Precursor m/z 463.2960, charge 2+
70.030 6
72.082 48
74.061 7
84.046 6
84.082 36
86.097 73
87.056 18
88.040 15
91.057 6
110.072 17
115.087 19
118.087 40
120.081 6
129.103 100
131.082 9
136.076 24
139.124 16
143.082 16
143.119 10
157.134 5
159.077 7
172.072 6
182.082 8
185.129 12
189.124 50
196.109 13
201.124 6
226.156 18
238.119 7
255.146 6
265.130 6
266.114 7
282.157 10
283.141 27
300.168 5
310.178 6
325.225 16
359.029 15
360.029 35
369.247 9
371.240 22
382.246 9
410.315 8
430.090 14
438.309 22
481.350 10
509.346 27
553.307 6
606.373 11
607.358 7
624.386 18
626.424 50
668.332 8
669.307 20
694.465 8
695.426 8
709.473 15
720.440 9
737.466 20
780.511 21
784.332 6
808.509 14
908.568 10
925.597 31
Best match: NGKPKVIAV
Est. probability: 99%
Chemical formula: C42H76N12O11 | Calculated mass: 924.5757 Da | Explained intensity: 49% | Backbone bonds with an ion: 5 of 8 | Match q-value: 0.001 | Source protein: Protein furry homolog-like (FRYL, O94915) | Residues: 2319-2327 | Measured neutral mass: 924.577 Da | Residues the ladder does not order: N1-G2, P4-V6
Peaks accounted for: 118.087 y1 | 189.124 y2 | 626.424 y6 | 172.072 b2 | 300.168 b3 | 624.386 b6 | 737.466 b7 | 808.509 b8 | 369.247 y7-NH3^2 | 282.157 b3-H2O | 283.141 b3-NH3 | 606.373 b6-H2O | 607.358 b6-NH3 | 720.440 b7-NH3 | 87.056 a1 | 709.473 a7 | 780.511 a8 | 325.225 int PKV | 438.309 int PKVI | 509.346 int PKVIA | 72.082 immonium V | 84.082 immonium K-NH3 | 86.097 immonium L/I

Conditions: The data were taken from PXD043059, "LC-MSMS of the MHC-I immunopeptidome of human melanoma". Taxon: Homo sapiens. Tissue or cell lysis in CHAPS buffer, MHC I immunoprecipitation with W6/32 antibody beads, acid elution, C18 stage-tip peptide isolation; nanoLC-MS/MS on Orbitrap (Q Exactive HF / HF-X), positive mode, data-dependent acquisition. Sample details: extract: MHC class I immunoprecipitated peptides. Enzyme: none (no digestion step).